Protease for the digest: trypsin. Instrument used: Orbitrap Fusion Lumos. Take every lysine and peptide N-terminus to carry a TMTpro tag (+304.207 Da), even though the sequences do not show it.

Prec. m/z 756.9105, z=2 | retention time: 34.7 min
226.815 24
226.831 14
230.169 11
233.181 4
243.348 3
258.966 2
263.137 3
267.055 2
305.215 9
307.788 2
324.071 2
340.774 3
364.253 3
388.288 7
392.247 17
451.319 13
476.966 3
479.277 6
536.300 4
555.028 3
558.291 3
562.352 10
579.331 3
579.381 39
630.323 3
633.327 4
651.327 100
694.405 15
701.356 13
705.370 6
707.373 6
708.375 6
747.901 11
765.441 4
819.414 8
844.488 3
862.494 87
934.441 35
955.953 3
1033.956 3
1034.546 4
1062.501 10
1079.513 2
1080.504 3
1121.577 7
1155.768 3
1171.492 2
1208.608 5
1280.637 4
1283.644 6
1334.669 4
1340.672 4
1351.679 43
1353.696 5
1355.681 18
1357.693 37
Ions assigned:
305.22	whole tag
364.25	a1+
392.25	b1+
451.32	y1+
479.28	b2+
536.30	b3+
562.35	y2-NH3+
579.38	y2+
651.33	b4+
694.41	y3+
747.90	prec-H2O++
765.44	y4+
819.41	b6+
844.49	y5-H2O+
862.49	y5+
934.44	b7+
1034.55	y7+
1062.50	b8+
1121.58	y8+
Assignment: SSGDPADQK
How sure: 99%
Calculated mass: 1511.8077 Da | Matched intensity: 59% | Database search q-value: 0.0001 | Neutral mass: 1511.806 Da | Residues whose order the peaks leave open: none